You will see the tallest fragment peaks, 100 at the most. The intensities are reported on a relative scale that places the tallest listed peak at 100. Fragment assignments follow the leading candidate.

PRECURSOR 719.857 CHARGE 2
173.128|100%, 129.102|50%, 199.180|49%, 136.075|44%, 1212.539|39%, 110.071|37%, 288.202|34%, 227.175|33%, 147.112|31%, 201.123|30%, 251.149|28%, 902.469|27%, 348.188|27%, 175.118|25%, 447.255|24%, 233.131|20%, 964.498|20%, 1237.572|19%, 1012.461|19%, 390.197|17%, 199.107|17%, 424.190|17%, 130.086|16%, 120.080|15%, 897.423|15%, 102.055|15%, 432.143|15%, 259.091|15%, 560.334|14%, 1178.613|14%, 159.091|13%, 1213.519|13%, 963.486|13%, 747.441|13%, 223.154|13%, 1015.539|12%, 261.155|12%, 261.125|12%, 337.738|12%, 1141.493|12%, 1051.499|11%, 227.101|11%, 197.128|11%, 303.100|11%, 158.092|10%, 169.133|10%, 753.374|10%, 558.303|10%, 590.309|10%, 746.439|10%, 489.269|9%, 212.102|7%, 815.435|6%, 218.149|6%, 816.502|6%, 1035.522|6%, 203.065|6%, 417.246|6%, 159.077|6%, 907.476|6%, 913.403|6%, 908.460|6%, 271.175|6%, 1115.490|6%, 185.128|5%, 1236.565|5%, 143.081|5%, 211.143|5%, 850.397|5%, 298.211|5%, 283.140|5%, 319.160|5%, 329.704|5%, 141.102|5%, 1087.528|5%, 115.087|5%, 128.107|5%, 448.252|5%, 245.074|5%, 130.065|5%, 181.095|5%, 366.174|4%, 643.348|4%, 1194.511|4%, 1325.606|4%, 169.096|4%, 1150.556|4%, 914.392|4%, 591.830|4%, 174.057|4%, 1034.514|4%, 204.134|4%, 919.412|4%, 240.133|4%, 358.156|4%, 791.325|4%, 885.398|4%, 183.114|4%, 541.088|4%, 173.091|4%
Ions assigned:
- E immonium, 102.06
- y(1)-H2O, 129.10
- y(1)-NH3, 130.09
- Y immonium, 136.08
- y(1), 147.11
- a(2), 199.18
- b(2), 227.18
- b(3), 298.21
- y(3), 319.16
- y(4), 390.20
- y(5), 489.27
- y(6), 590.31
- y(7), 753.37
- y(9), 897.42
- y(10), 1012.46
- y(11), 1141.49
- y(12)-H2O, 1194.51
- y(12), 1212.54
- y(13), 1325.61
Top hit: ILAEDGSYTVAGDK, 99%
Modifications: none
Monoisotopic mass: 1437.6987 Da
Intensity explained: 30%
Bond coverage: 11 of 13
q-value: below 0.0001
Neutral mass: 1437.699 Da
Order not shown by the fragments: G6-S7, G12-D13

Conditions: Sample origin: Mytilus edulis. Sample conditions: material: digestive gland mitochondria; extract: phosphoprotein enrichment; treatment: normoxic control. Digested with trypsin. Run on Q Exactive.